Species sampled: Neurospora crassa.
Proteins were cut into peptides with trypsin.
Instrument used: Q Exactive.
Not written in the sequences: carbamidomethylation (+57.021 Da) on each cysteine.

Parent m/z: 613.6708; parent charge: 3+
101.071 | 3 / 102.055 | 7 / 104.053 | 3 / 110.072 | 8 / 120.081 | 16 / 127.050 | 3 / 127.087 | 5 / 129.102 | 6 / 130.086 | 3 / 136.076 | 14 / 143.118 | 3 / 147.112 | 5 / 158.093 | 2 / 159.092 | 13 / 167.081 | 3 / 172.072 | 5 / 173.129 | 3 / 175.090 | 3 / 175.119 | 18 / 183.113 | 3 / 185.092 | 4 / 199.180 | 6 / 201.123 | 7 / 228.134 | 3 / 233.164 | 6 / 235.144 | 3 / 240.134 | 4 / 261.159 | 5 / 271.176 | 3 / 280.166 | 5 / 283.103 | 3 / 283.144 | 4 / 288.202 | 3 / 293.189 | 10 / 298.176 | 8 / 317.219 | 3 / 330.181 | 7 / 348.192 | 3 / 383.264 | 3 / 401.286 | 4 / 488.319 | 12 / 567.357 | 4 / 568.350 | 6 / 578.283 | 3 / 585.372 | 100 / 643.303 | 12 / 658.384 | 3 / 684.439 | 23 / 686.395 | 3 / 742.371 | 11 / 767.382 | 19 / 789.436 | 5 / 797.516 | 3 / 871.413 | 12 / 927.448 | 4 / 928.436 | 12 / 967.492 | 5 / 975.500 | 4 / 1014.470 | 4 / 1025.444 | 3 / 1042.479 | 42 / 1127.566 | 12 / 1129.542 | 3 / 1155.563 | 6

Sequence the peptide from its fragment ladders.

Given a precursor m/z of 613.6708 and a charge of 3+, the neutral mass equals 1837.991 Da.

Reading the y ions from the C-terminus, with water plus a proton (19.018) as the start:
y1 175.119: +156.101 = R
y2 288.202: +113.083 = L/I
y3 401.286: +113.084 = L/I
y4 488.319: +87.033 = S
y5 585.372: +97.053 = P
y6 684.439: +99.067 = V
y7 797.516: +113.077 = L/I
Subtracting the last y ion from MH+: 1041.48 = a stretch that the mass alone does not identify

Reading from the N-terminal end, the b series starts at a proton (1.007):
b 643.303: +642.296 = a stretch that the mass alone does not identify
b 742.371: +99.068 = V
b 871.413: +129.042 = E
b 928.436: +57.023 = G
b 1042.479: +114.043 = N
b 1155.563: +113.084 = L/I

These steps get as far as (642.296 Da)VEGNLVPSLLR, leaving the gaps open. L is written for L/I.

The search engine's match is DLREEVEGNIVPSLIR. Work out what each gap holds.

Gap 642.296 -> DLREE (642.297)
Total: 1837.990 Da calculated, 1837.991 Da from the precursor.

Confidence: 0.99
Labelled peaks: y1 (175.119) | y2 (288.202) | y3 (401.286) | y4 (488.319) | y5 (585.372) | y5²⁺ (293.189) | y6 (684.439) | y7 (797.516) | b5 (643.303) | b6 (742.371) | b7 (871.413) | b8 (928.436) | b9 (1042.479) | b10 (1155.563) | b10²⁺ (578.283) | y1-NH3 (158.093) | y2-NH3 (271.176) | y5-H2O (567.357) | y5-NH3 (568.350) | b9-NH3 (1025.444) | a2 (201.123) | a10 (1127.566) | internal PS-H2O (167.081) | internal GN (172.072) | internal PS (185.092) | internal NI (228.134) | internal PSL-H2O (280.166) | internal PSL (298.176) | imm(E) (102.055)